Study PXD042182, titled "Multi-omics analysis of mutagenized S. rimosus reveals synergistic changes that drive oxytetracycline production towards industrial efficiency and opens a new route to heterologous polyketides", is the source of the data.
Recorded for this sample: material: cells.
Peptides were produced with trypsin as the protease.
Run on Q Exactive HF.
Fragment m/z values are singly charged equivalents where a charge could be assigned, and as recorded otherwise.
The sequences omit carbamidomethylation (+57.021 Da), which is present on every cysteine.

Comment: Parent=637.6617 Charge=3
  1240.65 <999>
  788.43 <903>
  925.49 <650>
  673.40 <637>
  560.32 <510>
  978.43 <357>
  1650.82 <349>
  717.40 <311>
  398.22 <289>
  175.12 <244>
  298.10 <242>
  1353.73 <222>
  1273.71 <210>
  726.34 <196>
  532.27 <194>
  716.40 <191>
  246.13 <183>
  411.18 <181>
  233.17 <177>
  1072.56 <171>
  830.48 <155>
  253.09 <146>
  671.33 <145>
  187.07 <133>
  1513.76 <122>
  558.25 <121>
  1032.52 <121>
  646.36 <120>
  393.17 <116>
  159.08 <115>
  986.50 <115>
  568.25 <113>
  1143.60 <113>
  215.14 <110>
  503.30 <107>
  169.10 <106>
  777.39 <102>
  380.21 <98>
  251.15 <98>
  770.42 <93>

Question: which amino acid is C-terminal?
It is arginine (R).

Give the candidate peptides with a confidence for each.
FLHCLPAFHDLGTAVGR [high]

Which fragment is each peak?
159.08 internal GT | 169.10 internal PA | 175.12 y1 | 233.17 a2 | 251.15 internal LH | 253.09 internal HD | 298.10 internal HC | 380.21 b3-18 | 398.22 b3 | 411.18 internal LHC | 503.30 y5 | 558.25 b4 | 560.32 y6 | 568.25 internal PAFHD | 671.33 b5 | 673.40 y7 | 770.42 y8-18 | 788.43 y8 | 925.49 y9 | 986.50 b8 | 1072.56 y10 | 1143.60 y11 | 1240.65 y12 | 1353.73 y13 | 1513.76 y14 | 1650.82 y15

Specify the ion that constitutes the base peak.
Ion y12 is the peak at m/z 1240.65: the last 12 residues (PAFHDLGTAVGR), charge 1+.

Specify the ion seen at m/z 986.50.
m/z 986.50 represents b8, namely the first 8 residues (FLHCLPAF), charge 1+.

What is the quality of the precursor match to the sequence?
Calc. m/z 637.6613, error +0.6 ppm.